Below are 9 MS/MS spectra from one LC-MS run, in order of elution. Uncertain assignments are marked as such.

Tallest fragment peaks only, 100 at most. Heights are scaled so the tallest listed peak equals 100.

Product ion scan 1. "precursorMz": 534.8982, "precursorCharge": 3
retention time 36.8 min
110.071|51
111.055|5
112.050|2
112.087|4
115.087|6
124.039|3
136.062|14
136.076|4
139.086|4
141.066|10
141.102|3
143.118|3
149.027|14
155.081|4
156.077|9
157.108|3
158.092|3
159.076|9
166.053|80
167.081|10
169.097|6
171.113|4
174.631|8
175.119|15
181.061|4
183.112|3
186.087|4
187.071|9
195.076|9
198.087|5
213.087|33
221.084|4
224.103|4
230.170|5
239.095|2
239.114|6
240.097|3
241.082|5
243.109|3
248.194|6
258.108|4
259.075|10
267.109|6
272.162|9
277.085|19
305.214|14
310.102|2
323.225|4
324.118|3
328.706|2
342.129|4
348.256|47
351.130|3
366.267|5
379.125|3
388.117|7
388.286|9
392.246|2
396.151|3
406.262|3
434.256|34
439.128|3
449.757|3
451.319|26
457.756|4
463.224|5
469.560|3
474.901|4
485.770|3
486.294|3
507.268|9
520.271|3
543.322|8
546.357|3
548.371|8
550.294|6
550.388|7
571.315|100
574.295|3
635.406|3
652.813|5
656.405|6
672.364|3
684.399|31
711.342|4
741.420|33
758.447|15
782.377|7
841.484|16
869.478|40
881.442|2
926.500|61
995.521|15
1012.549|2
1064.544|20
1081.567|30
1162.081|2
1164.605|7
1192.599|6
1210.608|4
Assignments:
- y1 +M[Oxidation], 166.053
- b1 +[TMTpro]-E, 434.256
- b2 +H, 571.315
- b3 +L, 684.399
- b4 +G, 741.420
- b5 +Q, 869.478
- b6 +G, 926.500
- b7++ +S, 507.268
- y2-H2O, 277.085
- b7-H2O, 995.521
- b9-H3PO4, 1210.608
- a1, 406.262
- a2, 543.322
- a3, 656.405
- a5, 841.484
- internal LG-CO, 143.118
- internal GQ-CO, 158.092
- internal LG, 171.113
- internal GQ, 186.087
- internal QE-H2O, 240.097
- internal GQG, 243.109
- internal QE, 258.108
- imm. H, 110.071
- cleaved tag, 305.214
Hits:
1) [TMTpro]-EHLGQGSS[Phospho]QEM[Oxidation], strong, 85%
2) [TMTpro]-EHLGQGS[Phospho]SQEM[Oxidation], very weak, 10%
Same sequence; the site is what is uncertain.
Modified residues: a TMTpro tag on the N-terminus, phosphorylation on S8 and oxidation on M11
Cleavages seen: 8 of 10
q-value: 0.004
Protein: Secretogranin-2 (Scg2, P10362)
Precursor neutral mass: 1601.673 Da
Termini: one end was not made by the enzyme

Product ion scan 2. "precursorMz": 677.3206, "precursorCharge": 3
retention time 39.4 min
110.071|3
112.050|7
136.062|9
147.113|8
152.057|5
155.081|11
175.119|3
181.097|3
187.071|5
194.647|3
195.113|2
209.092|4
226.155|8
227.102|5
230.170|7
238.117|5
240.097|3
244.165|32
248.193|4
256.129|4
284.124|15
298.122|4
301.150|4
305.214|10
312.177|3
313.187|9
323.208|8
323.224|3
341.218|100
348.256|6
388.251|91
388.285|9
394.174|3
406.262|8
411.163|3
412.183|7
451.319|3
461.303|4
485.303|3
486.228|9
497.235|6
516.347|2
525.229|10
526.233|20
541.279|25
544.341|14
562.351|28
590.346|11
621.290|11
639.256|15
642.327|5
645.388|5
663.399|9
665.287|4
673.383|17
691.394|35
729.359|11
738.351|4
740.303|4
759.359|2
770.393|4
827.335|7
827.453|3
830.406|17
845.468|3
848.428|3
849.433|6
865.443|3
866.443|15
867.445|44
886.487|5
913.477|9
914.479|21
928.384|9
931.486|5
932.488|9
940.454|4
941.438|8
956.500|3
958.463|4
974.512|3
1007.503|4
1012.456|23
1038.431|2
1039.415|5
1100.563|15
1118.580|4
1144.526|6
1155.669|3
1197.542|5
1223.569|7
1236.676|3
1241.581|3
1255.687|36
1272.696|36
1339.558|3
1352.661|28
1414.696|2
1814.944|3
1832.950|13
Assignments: nothing assigned
Hits: no reliable match
Precursor neutral mass: 2028.940 Da

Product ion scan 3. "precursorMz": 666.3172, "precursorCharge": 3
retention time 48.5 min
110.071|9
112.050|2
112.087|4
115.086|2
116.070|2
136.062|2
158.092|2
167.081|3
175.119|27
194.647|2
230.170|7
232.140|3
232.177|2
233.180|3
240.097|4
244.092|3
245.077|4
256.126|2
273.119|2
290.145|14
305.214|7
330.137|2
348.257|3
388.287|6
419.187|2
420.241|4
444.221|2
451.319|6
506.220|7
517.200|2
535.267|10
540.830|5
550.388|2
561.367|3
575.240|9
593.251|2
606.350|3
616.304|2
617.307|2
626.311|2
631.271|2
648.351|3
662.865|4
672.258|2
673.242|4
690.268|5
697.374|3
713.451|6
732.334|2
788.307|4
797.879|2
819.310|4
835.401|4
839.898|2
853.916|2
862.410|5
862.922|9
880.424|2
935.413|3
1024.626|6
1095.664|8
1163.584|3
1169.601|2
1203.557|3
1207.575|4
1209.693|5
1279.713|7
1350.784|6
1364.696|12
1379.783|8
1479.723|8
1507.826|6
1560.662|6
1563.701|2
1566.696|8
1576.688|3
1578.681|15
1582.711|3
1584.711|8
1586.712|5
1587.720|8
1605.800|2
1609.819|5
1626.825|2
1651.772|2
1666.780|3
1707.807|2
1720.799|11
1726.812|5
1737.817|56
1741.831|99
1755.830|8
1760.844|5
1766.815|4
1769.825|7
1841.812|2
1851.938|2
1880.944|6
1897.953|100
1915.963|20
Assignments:
- y1 +R, 175.119
- y2 +D, 290.145
- y3 +E, 419.187
- y4 +S, 506.220
- b1 +[TMTpro]-D, 420.241
- b2 +D, 535.267
- b3 +L, 648.351
- b4++ +K[TMTpro], 540.830
- b5 +E, 1209.693
- b6++ +D, 662.865
- b9 +S[Phospho]SE, 1707.807
- y1-NH3, 158.092
- y2-NH3, 273.119
- y5-H3PO4, 575.240
- y6-H3PO4, 690.268
- y7-H3PO4, 819.310
- y8-H3PO4++, 626.311
- y9-H3PO4, 1364.696
- y10-H3PO4, 1479.723
- y10-NH3, 1560.662
- b7-H3PO4++, 697.374
- b9-H3PO4, 1609.819
- b10-H3PO4++, 862.922
- imm. R-NH3, 112.087
- cleaved tag, 305.214
Hits:
1) [TMTpro]-DDLK[TMTpro]EDS[Phospho]SEDR, very strong, 99%
Modified residues: a TMTpro tag on the N-terminus, a TMTpro tag on K4 and phosphorylation on S7
Cleavages seen: 10 of 10
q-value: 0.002
Protein: Brevican core protein (Bcan, P55068)
Precursor neutral mass: 1995.930 Da
Termini: one end was not made by the enzyme

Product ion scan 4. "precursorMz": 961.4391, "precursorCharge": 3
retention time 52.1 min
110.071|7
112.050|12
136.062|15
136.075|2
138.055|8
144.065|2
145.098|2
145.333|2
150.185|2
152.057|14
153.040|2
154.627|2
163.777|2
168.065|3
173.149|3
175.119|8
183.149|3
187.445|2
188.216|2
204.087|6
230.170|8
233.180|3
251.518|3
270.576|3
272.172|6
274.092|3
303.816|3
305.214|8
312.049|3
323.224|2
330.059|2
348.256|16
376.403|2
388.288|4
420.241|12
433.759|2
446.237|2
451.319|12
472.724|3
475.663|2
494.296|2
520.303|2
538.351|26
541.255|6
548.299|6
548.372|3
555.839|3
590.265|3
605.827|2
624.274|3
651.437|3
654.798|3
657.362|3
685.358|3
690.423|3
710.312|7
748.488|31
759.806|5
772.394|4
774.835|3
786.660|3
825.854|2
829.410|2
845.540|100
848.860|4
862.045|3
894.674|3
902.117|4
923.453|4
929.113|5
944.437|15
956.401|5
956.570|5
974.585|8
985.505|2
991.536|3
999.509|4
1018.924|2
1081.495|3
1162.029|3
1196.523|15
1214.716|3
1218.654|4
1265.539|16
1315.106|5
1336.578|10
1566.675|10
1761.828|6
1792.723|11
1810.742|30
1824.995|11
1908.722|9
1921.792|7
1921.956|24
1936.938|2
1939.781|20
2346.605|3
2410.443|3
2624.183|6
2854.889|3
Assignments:
- y1 +K[TMTpro], 451.319
- y2 +S, 538.351
- y3 +I, 651.437
- y4 +P, 748.488
- y5 +P, 845.540
- y6 +E, 974.585
- y8 +ED, 1218.654
- b1 +[TMTpro]-D, 420.241
- b3 +GA, 548.299
- b4 +H, 685.358
- b5 +S, 772.394
- b6 +G, 829.410
- b7 +D, 944.437
- b7++, 472.724
- b8 +H, 1081.495
- b8++, 541.255
- b9 +N[Deamidated], 1196.523
- b15, 1908.722
- y6-H2O, 956.570
- b10-H3PO4, 1265.539
- b11-H3PO4, 1336.578
- b13-H3PO4, 1566.675
- b15-H3PO4, 1810.742
- b16-H3PO4, 1939.781
- b17-H3PO4++, 1018.924
- a3, 520.303
- a4, 657.362
- imm. H, 110.071
- cleaved tag, 305.214
Hits:
1) [TMTpro]-DGAHSGDHN[Deamidated]S[Phospho]ATEEDEPPISK[TMTpro], strong, 90%
Modified residues: a TMTpro tag on the N-terminus, deamidation on N9, phosphorylation on S10 and a TMTpro tag on K21
Cleavages seen: 15 of 20
Precursor neutral mass: 2881.295 Da

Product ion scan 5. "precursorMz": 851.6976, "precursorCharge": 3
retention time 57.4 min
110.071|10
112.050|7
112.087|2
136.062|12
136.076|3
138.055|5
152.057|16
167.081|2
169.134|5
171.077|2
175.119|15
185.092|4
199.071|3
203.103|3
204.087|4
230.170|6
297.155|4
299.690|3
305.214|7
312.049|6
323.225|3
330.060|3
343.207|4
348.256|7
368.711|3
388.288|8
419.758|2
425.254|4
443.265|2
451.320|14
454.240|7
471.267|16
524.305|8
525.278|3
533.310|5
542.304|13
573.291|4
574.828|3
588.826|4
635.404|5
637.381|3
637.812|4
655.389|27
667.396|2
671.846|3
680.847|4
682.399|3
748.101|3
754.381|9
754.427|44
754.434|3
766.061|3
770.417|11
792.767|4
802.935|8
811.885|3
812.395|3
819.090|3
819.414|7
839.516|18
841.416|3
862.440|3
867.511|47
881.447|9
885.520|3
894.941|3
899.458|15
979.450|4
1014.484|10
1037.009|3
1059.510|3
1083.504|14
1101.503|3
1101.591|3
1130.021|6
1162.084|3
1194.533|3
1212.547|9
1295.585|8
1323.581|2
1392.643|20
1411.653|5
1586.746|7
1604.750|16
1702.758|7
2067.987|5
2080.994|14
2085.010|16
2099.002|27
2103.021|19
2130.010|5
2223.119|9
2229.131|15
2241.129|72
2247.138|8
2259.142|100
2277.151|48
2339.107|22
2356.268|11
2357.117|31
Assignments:
- y1 +R, 175.119
- y4 +PAQ, 471.267
- y5 +A, 542.304
- y6 +I, 655.389
- y7 +D, 770.417
- y8 +E, 899.458
- y9 +D, 1014.484
- b2++ +[TMTpro]-RH, 299.690
- b3++ +S, 343.207
- y4-NH3, 454.240
- y5-NH3, 525.278
- y8-H2O, 881.447
- y10-H3PO4, 1083.504
- y11-H3PO4, 1212.547
- b3-H2O, 667.396
- b4-H3PO4, 754.427
- b5-H3PO4, 867.511
- b7-H3PO4++, 573.291
- b8-H3PO4++, 637.812
- internal PAQ, 297.155
- imm. H, 110.071
- imm. R-NH3, 112.087
- cleaved tag, 305.214
Hits:
1) [TMTpro]-RHSS[Phospho]LPT[Phospho]ES[Phospho]DEDIAPAQR, weak, 55%
Precursor neutral mass: 2552.071 Da

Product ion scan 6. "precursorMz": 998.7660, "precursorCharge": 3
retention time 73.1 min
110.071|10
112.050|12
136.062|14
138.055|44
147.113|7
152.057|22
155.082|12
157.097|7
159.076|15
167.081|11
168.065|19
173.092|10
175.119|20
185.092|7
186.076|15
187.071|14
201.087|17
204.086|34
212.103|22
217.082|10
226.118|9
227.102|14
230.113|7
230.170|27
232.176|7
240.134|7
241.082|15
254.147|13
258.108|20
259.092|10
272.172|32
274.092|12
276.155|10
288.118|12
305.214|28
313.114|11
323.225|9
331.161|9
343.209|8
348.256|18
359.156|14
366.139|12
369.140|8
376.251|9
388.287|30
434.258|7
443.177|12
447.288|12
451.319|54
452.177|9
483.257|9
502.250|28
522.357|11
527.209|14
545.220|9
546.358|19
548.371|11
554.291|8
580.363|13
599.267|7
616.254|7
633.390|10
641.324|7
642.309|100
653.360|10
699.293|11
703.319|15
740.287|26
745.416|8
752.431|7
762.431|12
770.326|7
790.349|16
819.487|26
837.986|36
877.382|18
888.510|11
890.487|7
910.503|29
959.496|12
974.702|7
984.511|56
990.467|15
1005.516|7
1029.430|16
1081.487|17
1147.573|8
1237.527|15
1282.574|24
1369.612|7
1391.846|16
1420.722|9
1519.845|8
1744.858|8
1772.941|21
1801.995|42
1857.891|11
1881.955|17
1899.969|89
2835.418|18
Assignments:
- y1 +R, 175.119
- y2 +P, 272.172
- y3 +A, 343.209
- y6 +C[Carbamidomethyl]EA, 703.319
- y7 +S, 790.349
- y8 +S, 877.382
- y9 +L, 990.467
- y11 +SC[Carbamidomethyl], 1237.527
- b1 +[TMTpro]-A, 376.251
- b2 +A, 447.288
- b3 +V, 546.358
- b4 +S, 633.390
- b5 +E, 762.431
- b6 +Q, 890.487
- b7 +D, 1005.516
- a1, 348.256
- cleaved tag, 305.214
Hits:
1) [TMTpro]-AAVSEQDS[Phospho]LN[Deamidated]NNESC[Carbamidomethyl]LSSC[Carbamidomethyl]EAAPR, very weak, 25%
2) [TMTpro]-AAVSEQDS[Phospho]LNN[Deamidated]NESC[Carbamidomethyl]LSSC[Carbamidomethyl]EAAPR, very weak, 25%
3) [TMTpro]-AAVSEQDS[Phospho]LNNNESC[Carbamidomethyl]LSSC[Carbamidomethyl]EAAPR isolated at M+1, very weak, 25%
4) [TMTpro]-AAVSEQDS[Phospho]LNNN[Deamidated]ESC[Carbamidomethyl]LSSC[Carbamidomethyl]EAAPR, very weak, 15%
Deamidation and a 13C precursor both add about 1 Da.
Protein: Consortin, connexin sorting protein (Cnst, A0A8I5ZKG8)
Precursor neutral mass: 2993.276 Da

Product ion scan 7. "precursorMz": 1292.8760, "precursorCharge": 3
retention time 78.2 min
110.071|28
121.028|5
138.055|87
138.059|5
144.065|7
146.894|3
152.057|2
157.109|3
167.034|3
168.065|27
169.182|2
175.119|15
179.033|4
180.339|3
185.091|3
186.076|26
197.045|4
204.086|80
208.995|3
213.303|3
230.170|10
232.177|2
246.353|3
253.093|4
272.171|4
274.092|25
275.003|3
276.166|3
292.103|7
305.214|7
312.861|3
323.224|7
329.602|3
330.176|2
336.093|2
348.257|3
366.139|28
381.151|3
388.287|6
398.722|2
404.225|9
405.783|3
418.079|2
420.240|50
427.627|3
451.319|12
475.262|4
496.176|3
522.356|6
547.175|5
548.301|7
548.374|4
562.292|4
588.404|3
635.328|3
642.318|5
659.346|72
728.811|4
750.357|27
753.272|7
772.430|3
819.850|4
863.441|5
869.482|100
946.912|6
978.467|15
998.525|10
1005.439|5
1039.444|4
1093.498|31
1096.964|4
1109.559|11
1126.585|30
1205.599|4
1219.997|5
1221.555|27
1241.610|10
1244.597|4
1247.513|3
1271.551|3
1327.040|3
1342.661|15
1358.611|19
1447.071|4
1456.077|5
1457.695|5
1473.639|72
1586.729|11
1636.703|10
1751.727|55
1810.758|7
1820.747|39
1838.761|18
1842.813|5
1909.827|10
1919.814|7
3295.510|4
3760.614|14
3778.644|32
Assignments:
- y1 +R, 175.119
- y2 +T, 276.166
- y4 +GA, 404.225
- y5 +A, 475.262
- y6 +S, 562.292
- y7 +P, 659.346
- y7++, 330.176
- y8 +L, 772.430
- y9 +P, 869.482
- y10 +E, 998.525
- y11 +Q, 1126.585
- y12 +D, 1241.610
- y13 +T, 1342.661
- y14 +D, 1457.695
- y15 +E, 1586.729
- b1 +[TMTpro]-N[Deamidated], 420.240
- b2 +Q, 548.301
- y1-H2O, 157.109
- y7-NH3, 642.318
- y11-NH3, 1109.559
- b13-H3PO4, 1820.747
- b14-H3PO4, 1919.814
- b16-H3PO4++, 1039.444
- b17-H3PO4++, 1096.964
- b21-H3PO4++, 1327.040
- internal DQH, 381.151
- internal DDQH, 496.176
- imm. H, 110.071
- cleaved tag, 305.214
Hits:
1) [TMTpro]-N[Deamidated]QS[Phospho]DLDDQHDYDSVASDEDTDQEPLPSAGATR, strong, 90%
Modified residues: a TMTpro tag on the N-terminus, deamidation on N1 and phosphorylation on S3
Cleavages seen: 16 of 31
Protein: ARF GTPase-activating protein GIT1 (Git1, Q9Z272)
Precursor neutral mass: 3875.606 Da

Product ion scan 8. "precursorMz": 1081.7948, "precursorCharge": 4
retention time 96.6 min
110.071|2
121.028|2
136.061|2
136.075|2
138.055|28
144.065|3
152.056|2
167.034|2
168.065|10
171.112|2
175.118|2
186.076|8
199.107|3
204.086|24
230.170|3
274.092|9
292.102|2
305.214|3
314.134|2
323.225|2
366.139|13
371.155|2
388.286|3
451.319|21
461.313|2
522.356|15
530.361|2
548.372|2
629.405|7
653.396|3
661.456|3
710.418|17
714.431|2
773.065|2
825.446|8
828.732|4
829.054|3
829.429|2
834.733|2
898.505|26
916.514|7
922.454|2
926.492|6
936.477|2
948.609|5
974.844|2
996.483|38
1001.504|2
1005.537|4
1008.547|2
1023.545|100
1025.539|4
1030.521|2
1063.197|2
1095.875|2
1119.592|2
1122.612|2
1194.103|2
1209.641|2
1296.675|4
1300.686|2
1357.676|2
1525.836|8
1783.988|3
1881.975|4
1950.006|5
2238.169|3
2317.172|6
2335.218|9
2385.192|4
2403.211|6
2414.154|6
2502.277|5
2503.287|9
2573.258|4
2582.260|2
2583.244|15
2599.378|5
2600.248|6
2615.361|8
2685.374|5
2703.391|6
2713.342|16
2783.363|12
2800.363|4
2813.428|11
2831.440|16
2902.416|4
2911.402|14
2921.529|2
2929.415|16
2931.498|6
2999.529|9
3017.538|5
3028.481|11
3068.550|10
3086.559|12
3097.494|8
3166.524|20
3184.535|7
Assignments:
- y1 +K[TMTpro], 451.319
- y2 +A, 522.356
- y3 +M, 653.396
- y4 +G, 710.418
- y5 +N[Deamidated], 825.446
- y6 +T, 926.492
- y7 +P, 1023.545
- y8 +V, 1122.612
- y9 +S, 1209.641
- y10 +S, 1296.675
- b1 +[TMTpro]-R, 461.313
- b6, 996.483
- b8 +PK[TMTpro], 1525.836
- b17, 2414.154
- b19 +SV, 2600.248
- b20 +L, 2713.342
- b21 +S, 2800.363
- b22 +E, 2929.415
- b23 +V, 3028.481
- y7-H2O, 1005.537
- b3-H3PO4, 629.405
- b6-H3PO4, 898.505
- b8-H3PO4++, 714.431
- b18-H3PO4, 2403.211
- b19-H3PO4, 2502.277
- b19-H2O, 2582.260
- b19-NH3, 2583.244
- b20-H3PO4, 2615.361
- b21-NH3, 2783.363
- b22-H3PO4, 2831.440
- b22-H2O, 2911.402
- b24-H3PO4, 3017.538
- b24-H2O, 3097.494
- b25-H2O, 3184.535
- a20, 2685.374
- internal PT-CO, 171.112
- internal PT, 199.107
- internal PTN[Deamidated], 314.134
- internal PTN[Deamidated]G, 371.155
- internal PK[TMTpro], 530.361
- cleaved tag, 305.214
- b19-H3PO4 isotope, 2503.287
Hits:
1) [TMTpro]-RVS[Phospho]GPDPK[TMTpro]PGSNC[Carbamidomethyl]SSAQSVLSEVSSVPTN[Deamidated]GMAK[TMTpro], strong, 90%
Modified residues: a TMTpro tag on the N-terminus, phosphorylation on S3, a TMTpro tag on K8, carbamidomethylation on C13, deamidation on N29 and a TMTpro tag on K33
Cleavages seen: 18 of 32
Protein: Ubiquitin-like modifier-activating enzyme 1 (Uba1, Q5U300)
Precursor neutral mass: 4323.150 Da

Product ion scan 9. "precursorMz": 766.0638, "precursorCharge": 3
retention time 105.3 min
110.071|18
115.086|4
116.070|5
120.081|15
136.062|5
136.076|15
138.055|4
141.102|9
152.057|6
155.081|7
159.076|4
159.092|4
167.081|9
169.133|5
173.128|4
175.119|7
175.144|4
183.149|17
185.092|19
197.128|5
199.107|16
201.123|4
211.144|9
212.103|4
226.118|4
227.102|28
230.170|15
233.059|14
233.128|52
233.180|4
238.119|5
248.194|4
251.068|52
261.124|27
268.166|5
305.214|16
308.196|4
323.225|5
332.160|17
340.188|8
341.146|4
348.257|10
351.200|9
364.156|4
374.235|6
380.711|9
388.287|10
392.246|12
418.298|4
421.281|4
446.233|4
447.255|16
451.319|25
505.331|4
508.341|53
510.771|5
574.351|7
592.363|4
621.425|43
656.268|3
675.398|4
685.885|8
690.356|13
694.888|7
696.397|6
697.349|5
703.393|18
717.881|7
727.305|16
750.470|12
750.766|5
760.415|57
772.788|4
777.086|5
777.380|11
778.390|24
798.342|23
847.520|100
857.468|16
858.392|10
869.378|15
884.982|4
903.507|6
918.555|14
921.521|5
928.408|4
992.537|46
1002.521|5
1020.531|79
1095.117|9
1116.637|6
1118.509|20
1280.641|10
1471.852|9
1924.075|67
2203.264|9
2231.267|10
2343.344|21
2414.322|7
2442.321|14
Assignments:
- y1 +K[TMTpro], 451.319
- y2 +G, 508.341
- y3 +L, 621.425
- y4 +E, 750.470
- y5 +P, 847.520
- y6 +A, 918.555
- b1 +[TMTpro]-S, 392.246
- b2 +L, 505.331
- b5 +S[Phospho]EG, 858.392
- b7 +PY, 1118.509
- b3-H3PO4, 574.351
- b4-H3PO4, 703.393
- b5-H3PO4, 760.415
- b6-H3PO4, 857.468
- b7-H3PO4, 1020.531
- b9-H3PO4, 1280.641
- internal PYA, 332.160
- internal PEL, 340.188
- imm. Y, 136.076
- cleaved tag, 305.214
Hits:
1) [TMTpro]-SLS[Phospho]EGPYPYAPELGK[TMTpro], very strong, 99%
Modified residues: a TMTpro tag on the N-terminus, phosphorylation on S3 and a TMTpro tag on K15
Cleavages seen: 10 of 14
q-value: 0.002
Precursor neutral mass: 2295.170 Da

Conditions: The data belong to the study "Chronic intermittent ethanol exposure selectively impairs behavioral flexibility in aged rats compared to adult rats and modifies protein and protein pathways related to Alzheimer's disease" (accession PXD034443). The sample was prepared from Rattus norvegicus. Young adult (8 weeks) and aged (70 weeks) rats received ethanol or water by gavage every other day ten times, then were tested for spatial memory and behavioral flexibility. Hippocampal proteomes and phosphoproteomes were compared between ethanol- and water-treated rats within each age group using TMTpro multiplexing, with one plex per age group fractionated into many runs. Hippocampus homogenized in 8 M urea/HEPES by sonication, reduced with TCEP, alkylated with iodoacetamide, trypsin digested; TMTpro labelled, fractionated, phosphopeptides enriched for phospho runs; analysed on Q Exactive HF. Conditions of this sample: material: hippocampus; time: aged (70 weeks old at start); extract: phosphopeptide enrichment; tmt mix: ethanol gavage and water gavage rats; fraction: 11. Protease for the digest: trypsin. Mass spectrometer used: Q Exactive HF.